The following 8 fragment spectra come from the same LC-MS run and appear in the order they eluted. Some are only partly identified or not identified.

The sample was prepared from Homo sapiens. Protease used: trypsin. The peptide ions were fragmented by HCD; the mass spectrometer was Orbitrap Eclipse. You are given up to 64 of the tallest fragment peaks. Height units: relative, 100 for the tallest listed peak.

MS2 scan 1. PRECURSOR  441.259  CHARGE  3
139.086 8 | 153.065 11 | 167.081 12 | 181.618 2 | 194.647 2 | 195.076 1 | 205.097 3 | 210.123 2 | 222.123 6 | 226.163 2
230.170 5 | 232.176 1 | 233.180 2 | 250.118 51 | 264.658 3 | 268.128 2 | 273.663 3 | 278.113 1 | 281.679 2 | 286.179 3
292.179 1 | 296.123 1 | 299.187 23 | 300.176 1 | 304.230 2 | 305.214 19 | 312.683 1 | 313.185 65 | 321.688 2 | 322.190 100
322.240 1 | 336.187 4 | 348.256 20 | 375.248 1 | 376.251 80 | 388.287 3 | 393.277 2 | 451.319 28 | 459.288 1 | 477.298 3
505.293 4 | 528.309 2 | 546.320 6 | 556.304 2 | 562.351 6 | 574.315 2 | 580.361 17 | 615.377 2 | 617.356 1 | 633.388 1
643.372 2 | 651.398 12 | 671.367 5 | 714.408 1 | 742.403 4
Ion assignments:
y1^2: 226.163
int ES[Dehydrated]P-H2O: 278.113
y2-H2O^2: 281.679
int ES[Dehydrated]P: 296.123
whole tag: 305.214
a1: 348.256
b1: 376.251
y1: 451.319
a2: 477.298
b2: 505.293
a3: 546.320
b3-H2O: 556.304
y2-H2O: 562.351
b3: 574.315
y2: 580.361
y3-H2O: 633.388
a4: 643.372
y3: 651.398
b4: 671.367
a5: 714.408
b5: 742.403
Assignment: [TMTpro]-AES[Dehydrated]PAEK[TMTpro] (prob. 90%)
Theoretical neutral mass: 1320.7535 Da

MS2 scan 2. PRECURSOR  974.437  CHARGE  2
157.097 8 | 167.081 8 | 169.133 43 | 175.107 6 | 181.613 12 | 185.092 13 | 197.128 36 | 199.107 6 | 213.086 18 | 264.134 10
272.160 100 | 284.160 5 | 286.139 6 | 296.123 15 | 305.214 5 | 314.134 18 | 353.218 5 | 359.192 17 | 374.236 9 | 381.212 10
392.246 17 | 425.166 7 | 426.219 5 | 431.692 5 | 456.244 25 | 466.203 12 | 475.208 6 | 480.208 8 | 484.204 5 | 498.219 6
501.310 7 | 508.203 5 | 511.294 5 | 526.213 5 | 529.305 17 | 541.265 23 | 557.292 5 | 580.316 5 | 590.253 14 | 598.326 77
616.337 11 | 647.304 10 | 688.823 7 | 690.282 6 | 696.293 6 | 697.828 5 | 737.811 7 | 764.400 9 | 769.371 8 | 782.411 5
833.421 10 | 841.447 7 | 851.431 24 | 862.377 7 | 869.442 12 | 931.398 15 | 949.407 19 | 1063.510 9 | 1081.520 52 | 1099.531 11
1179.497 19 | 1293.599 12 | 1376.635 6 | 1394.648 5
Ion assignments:
y2-H2O: 157.097
int SP-H2O: 167.081
int PV-CO: 169.133
y2: 175.107
int SP: 185.092
int PV: 197.128
int TP: 199.107
int PD: 213.086
y3: 272.160
int SPV: 284.160
int TPS: 286.139
int PDT-H2O: 296.123
whole tag: 305.214
int PDT: 314.134
y4: 359.192
int PSPV: 381.212
b1: 392.246
int PDPD: 425.166
y5: 456.244
int PDTPS: 498.219
a2: 501.310
b2-H2O: 511.294
int PDPDT: 526.213
b2: 529.305
b8-H3PO4^2: 541.265
y6: 557.292
b8^2: 590.253
b3-H2O: 598.326
b3: 616.337
b10-H3PO4^2: 647.304
b10^2: 696.293
b11-H3PO4^2: 697.828
b11-H2O^2: 737.811
y8: 769.371
b5-H2O: 782.411
b6-H3PO4: 869.442
b6-H2O: 949.407
b8-H3PO4: 1081.520
b8: 1179.497
b10-H3PO4: 1293.599
b11-H3PO4: 1394.648
Assignment: [TMTpro]-SHSPSS[Phospho]PDPDTPSPVG (prob. 35%); alternatively [TMTpro]-SHS[Phospho]PSSPDPDTPSPVG (prob. 35%); alternatively [TMTpro]-SHSPS[Phospho]SPDPDTPSPVG (prob. 30%)
The site of the modification is ambiguous.

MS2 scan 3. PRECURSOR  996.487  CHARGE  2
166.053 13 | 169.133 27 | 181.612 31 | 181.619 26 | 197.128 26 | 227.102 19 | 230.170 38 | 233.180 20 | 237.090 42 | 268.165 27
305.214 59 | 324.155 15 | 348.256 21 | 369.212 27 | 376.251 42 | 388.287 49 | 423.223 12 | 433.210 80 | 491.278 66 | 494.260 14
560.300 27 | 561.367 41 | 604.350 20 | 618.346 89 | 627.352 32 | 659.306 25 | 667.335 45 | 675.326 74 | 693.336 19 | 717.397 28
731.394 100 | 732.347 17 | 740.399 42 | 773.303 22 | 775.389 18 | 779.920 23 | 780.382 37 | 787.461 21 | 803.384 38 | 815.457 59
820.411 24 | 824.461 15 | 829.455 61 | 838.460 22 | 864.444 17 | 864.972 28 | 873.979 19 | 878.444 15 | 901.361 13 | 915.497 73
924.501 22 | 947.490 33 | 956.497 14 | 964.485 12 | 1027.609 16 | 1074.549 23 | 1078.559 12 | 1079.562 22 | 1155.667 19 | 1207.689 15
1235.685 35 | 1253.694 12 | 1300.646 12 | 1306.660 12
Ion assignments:
y1: 166.053
int PV-CO: 169.133
int PV: 197.128
int PE: 227.102
y2: 237.090
int PVA: 268.165
whole tag: 305.214
int PEP: 324.155
a1: 348.256
y4-CH4SO: 369.212
b1: 376.251
int PEPV: 423.223
y4: 433.210
b2: 491.278
int PEPVA: 494.260
b3-H3PO4: 560.300
int GAK[TMTpro]: 561.367
b7-H3PO4^2: 618.346
y6: 659.306
b7^2: 667.335
b4-H3PO4: 675.326
b9-H3PO4^2: 731.394
b5-H3PO4: 732.347
b4: 773.303
b10-H3PO4^2: 779.920
b9^2: 780.382
b6-H3PO4: 803.384
b11-H3PO4^2: 829.455
b12-H3PO4^2: 864.972
b11^2: 878.444
b6: 901.361
precursor-H3PO4^2: 947.490
precursor-CH4SO^2: 964.485
y7-CH4SO: 1027.609
y9-CH4SO: 1155.667
b7-H3PO4: 1235.685
Assignment: [TMTpro]-ADS[Phospho]DGAK[TMTpro]PEPVAM[Oxidation] (prob. 99%)
Theoretical neutral mass: 1990.9568 Da

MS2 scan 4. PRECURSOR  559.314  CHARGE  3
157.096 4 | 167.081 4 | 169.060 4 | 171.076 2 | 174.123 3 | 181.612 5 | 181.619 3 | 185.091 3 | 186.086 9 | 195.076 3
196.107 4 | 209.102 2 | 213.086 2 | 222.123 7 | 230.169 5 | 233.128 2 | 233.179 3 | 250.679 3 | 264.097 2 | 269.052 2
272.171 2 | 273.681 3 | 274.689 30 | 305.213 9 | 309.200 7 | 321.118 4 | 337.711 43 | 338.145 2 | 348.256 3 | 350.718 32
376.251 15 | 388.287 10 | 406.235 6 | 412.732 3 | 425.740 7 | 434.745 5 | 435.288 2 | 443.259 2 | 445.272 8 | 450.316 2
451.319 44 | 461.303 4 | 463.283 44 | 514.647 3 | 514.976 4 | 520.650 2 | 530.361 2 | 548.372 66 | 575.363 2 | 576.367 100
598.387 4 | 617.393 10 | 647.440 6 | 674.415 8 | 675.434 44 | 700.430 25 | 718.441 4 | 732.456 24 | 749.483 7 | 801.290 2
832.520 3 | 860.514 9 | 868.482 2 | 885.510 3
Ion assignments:
int VG: 157.096
int GQ: 186.086
int TS[Phospho]: 269.052
y2^2: 274.689
whole tag: 305.213
y3-H3PO4^2: 309.200
a1: 348.256
b1: 376.251
a2: 435.288
b2-H2O: 445.272
y1: 451.319
b2: 463.283
y2-H2O: 530.361
y2: 548.372
b3: 576.367
y3-H3PO4: 617.393
a4: 647.440
b4: 675.434
y4-H3PO4: 718.441
b5: 732.456
a6: 832.520
b6: 860.514
Assignment: [TMTpro]-ASLVGQTS[Phospho]PK[TMTpro] (prob. 98%)
Theoretical neutral mass: 1674.9203 Da

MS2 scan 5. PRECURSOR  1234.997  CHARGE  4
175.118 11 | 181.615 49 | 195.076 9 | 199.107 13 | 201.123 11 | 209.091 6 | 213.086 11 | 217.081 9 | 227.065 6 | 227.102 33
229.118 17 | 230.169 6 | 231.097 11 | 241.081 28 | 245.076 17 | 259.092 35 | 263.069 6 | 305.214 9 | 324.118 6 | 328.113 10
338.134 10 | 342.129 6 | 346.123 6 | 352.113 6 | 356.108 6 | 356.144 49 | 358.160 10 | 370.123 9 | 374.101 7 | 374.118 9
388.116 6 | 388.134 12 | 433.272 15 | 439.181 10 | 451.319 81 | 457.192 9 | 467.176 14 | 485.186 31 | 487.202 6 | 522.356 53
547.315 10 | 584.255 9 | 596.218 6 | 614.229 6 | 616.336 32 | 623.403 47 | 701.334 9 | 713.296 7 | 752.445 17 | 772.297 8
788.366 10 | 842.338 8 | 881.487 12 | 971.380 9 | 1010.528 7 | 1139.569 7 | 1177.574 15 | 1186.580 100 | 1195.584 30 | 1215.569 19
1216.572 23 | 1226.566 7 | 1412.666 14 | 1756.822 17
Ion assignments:
a2: 201.123
b2: 229.118
whole tag: 305.214
int EDT-H2O: 328.113
int EEP-H2O: 338.134
int EDT: 346.123
int EDE-H2O: 356.108
int EEP: 356.144
b3: 358.160
int EEE-H2O: 370.123
int EDE: 374.118
int EEE: 388.134
y1: 451.319
int PEET: 457.192
int EEEP: 485.186
b4: 487.202
y2: 522.356
b5: 584.255
y3: 623.403
b6: 713.296
y4: 752.445
b7: 842.338
y5: 881.487
b8: 971.380
y6: 1010.528
y7: 1139.569
y10: 1412.666
Assignment: VEEEPEEEPEETAEDTTEDTEQDEDEEM[Oxidation]DVGTDEEEETAK[TMTpro] (prob. 90%)
Theoretical neutral mass: 4935.9591 Da

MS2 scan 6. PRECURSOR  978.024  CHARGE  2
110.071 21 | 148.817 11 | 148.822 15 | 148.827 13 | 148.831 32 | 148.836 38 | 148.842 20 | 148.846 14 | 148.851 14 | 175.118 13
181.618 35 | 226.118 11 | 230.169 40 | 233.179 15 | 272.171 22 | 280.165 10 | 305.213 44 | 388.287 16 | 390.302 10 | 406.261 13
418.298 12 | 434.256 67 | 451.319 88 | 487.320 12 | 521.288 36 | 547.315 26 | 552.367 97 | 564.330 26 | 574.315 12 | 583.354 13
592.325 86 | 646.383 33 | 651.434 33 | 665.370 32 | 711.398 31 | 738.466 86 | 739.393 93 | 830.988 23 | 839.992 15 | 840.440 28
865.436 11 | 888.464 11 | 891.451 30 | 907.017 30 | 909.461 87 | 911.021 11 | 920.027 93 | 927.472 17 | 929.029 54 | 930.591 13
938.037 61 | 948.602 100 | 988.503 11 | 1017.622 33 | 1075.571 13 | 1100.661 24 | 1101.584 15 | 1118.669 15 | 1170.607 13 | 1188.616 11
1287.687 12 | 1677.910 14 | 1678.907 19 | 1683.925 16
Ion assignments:
whole tag: 305.213
a1: 406.261
b1: 434.256
y1: 451.319
b2: 521.288
y2: 552.367
a3: 564.330
b3-H2O: 574.315
b3: 592.325
y3: 651.434
a4: 711.398
y4: 738.466
b4: 739.393
b5: 840.440
b6-H3PO4: 909.461
precursor-H3PO4^2: 929.029
y6-H2O: 930.591
y6: 948.602
y7-H3PO4: 1017.622
y8-H3PO4: 1118.669
Assignment: [TMTpro]-ESAFTS[Phospho]PISVTK[TMTpro] (prob. 98%)
Theoretical neutral mass: 1954.0310 Da

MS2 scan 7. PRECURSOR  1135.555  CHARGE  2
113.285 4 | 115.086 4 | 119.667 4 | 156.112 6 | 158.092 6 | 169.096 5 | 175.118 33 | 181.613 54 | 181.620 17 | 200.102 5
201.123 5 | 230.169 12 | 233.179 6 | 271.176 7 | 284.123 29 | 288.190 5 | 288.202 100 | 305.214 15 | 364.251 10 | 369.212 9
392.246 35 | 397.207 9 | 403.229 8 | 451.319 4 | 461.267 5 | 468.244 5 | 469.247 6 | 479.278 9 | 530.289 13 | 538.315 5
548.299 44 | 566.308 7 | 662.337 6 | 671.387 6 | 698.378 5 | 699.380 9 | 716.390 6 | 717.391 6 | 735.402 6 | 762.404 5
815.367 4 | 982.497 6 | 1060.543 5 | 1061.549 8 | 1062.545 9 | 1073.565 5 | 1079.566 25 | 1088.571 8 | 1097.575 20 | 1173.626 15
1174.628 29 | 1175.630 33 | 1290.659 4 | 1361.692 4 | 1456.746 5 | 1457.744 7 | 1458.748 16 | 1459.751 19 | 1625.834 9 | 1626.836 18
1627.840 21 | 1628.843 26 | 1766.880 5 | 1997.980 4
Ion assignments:
y1-NH3: 158.092
y1: 175.118
y2-NH3: 271.176
int PAD: 284.123
y2: 288.202
whole tag: 305.214
a1: 364.251
b1: 392.246
int PADI: 397.207
y3: 403.229
b2-H2O: 461.267
int PADIA: 468.244
b2: 479.278
b3-H3PO4: 548.299
b5-H3PO4: 716.390
b5-H3PO4 isotope: 717.391
Assignment: [TMTpro]-SSS[Phospho]PAPADIAQTVQEDLR as its M+1 isotope (prob. 70%); alternatively [TMTpro]-SSSPAPADIAQT[Phospho]VQEDLR as its M+1 isotope (prob. 5%)
The site of the modification is ambiguous.

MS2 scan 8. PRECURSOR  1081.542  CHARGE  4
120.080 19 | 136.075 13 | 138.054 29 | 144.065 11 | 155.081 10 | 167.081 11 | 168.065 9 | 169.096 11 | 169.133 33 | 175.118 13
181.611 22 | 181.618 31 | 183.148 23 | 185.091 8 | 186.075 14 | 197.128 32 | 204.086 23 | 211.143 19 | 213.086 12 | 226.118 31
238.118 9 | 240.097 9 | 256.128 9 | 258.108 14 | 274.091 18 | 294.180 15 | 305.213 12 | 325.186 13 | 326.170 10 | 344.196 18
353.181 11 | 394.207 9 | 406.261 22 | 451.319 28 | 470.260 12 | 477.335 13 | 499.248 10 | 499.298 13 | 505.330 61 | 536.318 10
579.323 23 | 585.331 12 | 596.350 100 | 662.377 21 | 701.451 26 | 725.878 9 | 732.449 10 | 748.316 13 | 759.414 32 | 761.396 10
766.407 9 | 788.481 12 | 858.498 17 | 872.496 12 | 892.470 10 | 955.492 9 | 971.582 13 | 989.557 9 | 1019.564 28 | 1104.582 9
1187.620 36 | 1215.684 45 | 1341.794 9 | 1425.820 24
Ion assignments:
immonium F: 120.080
immonium Y: 136.075
int PS-H2O: 167.081
int AP: 169.096
int VP-CO: 169.133
y1: 175.118
int PL-CO: 183.148
int PS: 185.091
int VP: 197.128
int PL: 211.143
int DP: 213.086
int PSA-H2O: 238.118
int QE-H2O: 240.097
int PSA: 256.128
int QE: 258.108
int PPV: 294.180
whole tag: 305.213
int PVQ: 325.186
int DPL: 326.170
int PVF: 344.196
int PPSA: 353.181
b1: 406.261
a2: 477.335
y4: 499.298
b2: 505.330
y5-NH3: 579.323
y5: 596.350
b4: 701.451
y6: 759.414
b5: 788.481
y7: 872.496
b7: 989.557
y8: 1019.564
b8: 1104.582
b9-H3PO4: 1187.620
y10: 1215.684
y12: 1425.820
Assignment: [TMTpro]-TVPVSSNDT[Phospho]PPSALQEAAPLTSSM[Oxidation]DPLPVFLYPPVQR as its M+1 isotope (prob. 80%); alternatively [TMTpro]-TVPVSSNDTPPS[Phospho]ALQEAAPLTSSM[Oxidation]DPLPVFLYPPVQR as its M+1 isotope (prob. 5%)
The site of the modification is ambiguous.